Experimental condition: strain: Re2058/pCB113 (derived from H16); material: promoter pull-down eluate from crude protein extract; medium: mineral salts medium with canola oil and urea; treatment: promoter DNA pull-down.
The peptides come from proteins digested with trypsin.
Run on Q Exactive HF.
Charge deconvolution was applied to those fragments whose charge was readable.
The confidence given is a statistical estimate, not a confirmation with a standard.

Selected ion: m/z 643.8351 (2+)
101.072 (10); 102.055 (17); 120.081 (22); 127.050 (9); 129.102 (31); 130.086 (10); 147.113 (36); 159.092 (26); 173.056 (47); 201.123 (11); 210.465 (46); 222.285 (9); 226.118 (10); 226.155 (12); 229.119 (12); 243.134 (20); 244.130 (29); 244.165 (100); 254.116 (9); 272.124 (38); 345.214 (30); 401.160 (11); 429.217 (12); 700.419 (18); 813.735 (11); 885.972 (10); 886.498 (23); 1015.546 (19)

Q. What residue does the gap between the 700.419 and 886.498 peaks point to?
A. Gap: 186.079 | Match: tryptophan (W) | Residue mass: 186.079

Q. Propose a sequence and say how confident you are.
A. DGVEWLELTPK
How sure: confident, 99%

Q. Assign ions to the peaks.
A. 244.165 y2; 173.056 b2; 272.124 b3; 147.113 y1; 129.102 y1-H2O; 345.214 y3; 244.130 a3; 159.092 immonium W; 886.498 y7; 243.134 internal-LE; 1015.546 y8; 700.419 y6; 102.055 immonium E; 229.119 internal-VE; 226.155 y2-H2O; 201.123 internal-VE-CO; 130.086 y1-NH3; 254.116 b3-H2O

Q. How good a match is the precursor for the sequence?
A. The error is +0.2 ppm, given a calculated m/z of 643.8350.

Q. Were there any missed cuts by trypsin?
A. No.